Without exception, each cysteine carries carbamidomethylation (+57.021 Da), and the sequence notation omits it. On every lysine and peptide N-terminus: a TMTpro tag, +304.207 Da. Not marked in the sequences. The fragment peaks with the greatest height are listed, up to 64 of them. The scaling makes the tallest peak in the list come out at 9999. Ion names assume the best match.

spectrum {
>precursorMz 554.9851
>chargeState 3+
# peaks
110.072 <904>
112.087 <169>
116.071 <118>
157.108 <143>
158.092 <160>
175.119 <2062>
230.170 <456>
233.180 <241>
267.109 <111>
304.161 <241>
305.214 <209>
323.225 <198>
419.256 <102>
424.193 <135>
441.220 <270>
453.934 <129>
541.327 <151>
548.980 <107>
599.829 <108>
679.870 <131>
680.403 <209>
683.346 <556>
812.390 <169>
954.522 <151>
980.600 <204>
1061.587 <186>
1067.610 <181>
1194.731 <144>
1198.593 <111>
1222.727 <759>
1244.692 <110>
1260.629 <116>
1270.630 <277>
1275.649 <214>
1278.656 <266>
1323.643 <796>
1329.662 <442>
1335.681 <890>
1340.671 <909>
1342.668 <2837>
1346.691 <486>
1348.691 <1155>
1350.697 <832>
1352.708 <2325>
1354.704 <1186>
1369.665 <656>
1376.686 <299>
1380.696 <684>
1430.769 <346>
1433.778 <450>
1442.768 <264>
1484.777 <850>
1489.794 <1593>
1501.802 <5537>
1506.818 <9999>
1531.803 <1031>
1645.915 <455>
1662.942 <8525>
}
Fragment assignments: y1 +R 175.119 | y2 +E 304.161 | y3 +H 441.220 | y5 +EL 683.346 | y6 +E 812.390 | y7 +K 1244.692 | b1 +N 419.256 | b3 +KE 980.600 | b5 +EL 1222.727 | b6++ +H 680.403 | y1-H2O 157.108 | y1-NH3 158.092 | y3-NH3 424.193 | a5 1194.731 | precursor-H2O+++ 548.980 | precursor 1662.942 | immonium H 110.072 | immonium R-NH3 112.087 | tag ion 305.214
Proposed peptide: NKEELHER
Confidence in the match: 90%
Other contenders: none in contention
Modifications: only the fixed ones
Calculated mass: 1661.9346 Da
Precursor mass error: -0.7 ppm
Share of listed intensity explained: 29%
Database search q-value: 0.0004
Observed mass: 1661.933 Da
Order taken from the database: E4-L5

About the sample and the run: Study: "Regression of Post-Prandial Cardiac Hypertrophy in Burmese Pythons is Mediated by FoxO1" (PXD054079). The sample was taken from Python bivittatus. The digesting enzyme was trypsin. Which instrument? Q Exactive HF-X. Fragment m/z values are singly charged equivalents where a charge could be assigned, and as recorded otherwise.